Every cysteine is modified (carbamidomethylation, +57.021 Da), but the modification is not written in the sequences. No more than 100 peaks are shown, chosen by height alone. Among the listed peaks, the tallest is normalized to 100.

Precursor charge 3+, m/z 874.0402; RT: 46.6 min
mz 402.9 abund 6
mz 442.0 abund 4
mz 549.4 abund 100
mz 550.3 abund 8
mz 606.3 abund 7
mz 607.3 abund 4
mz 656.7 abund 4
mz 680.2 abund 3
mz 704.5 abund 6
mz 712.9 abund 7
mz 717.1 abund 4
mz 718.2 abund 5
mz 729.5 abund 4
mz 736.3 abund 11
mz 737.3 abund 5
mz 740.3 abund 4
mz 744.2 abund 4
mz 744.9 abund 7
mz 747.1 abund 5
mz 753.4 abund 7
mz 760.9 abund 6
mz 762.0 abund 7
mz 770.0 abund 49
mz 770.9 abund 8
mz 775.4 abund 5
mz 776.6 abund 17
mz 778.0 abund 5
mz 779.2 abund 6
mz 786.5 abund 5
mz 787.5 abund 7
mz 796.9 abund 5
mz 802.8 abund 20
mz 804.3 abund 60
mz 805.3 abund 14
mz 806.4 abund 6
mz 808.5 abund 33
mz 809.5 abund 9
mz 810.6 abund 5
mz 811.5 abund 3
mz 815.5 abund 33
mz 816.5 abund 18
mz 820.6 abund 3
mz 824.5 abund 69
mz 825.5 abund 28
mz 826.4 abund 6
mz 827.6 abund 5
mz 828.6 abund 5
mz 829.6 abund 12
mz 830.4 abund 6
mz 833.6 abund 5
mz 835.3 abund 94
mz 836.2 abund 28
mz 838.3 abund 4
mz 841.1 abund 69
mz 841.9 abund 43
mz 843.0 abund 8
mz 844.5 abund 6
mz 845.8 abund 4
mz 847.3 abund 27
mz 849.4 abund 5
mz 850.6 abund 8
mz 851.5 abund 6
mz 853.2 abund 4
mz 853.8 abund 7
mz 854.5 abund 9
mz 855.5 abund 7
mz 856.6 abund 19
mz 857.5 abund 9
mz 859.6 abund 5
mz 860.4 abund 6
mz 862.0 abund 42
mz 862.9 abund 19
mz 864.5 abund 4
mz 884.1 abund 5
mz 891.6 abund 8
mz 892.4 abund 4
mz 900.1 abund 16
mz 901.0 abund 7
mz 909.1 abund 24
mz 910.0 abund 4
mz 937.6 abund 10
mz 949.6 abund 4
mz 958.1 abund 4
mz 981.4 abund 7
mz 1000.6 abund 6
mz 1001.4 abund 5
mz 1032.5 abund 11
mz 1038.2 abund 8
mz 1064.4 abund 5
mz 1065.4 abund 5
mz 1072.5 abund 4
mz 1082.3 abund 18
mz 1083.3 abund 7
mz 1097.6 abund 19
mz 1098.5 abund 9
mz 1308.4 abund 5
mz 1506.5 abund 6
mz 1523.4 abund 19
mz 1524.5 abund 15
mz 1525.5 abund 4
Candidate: QENSSNSS[+79.9663]PAPETNPPVPSDGTEAK
Estimated confidence: weak
Next best: QENSS[+79.9663]NSSPAPETNPPVPSDGTEAK, very weak; QENSSNS[+79.9663]SPAPETNPPVPSDGTEAK, very weak; QENS[+79.9663]SNSSPAPETNPPVPSDGTEAK, very weak
Same sequence; the site is what is uncertain.
Protein: B-cell CLL/lymphoma 7 protein family member A (Bcl7a, Q9CXE2)
Residues: 107-131
Taxon: Mus musculus
Interpreted peaks for the leading candidate:
* 549.4 = y11++
* 747.1 = b7
* 770.0 = y15++
* 804.3 = y8
* 841.1 = parent-H3PO4+++
* 900.1 = b17-H2O++
* 909.1 = b17++
* 937.6 = y18++
* 1000.6 = y10
* 1001.4 = y10 isotope
* 1032.5 = y21-H3PO4++
* 1064.4 = b10-H2O
* 1082.3 = b10
* 1083.3 = b10 isotope
* 1097.6 = y11
* 1098.5 = y11 isotope
* 1308.4 = b12
* 1523.4 = b14
* 1524.5 = b14 isotope

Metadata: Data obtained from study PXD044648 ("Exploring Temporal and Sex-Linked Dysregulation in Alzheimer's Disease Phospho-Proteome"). Taxon: Mus musculus. The sample: material: hippocampus; time: 9 months of age; extract: TiO2-enriched phosphopeptides. Proteins were subjected to digestion with trypsin. Setup: LTQ Orbitrap Elite, CID. Fragments were measured at unit resolution, so match them within 0.5 m/z.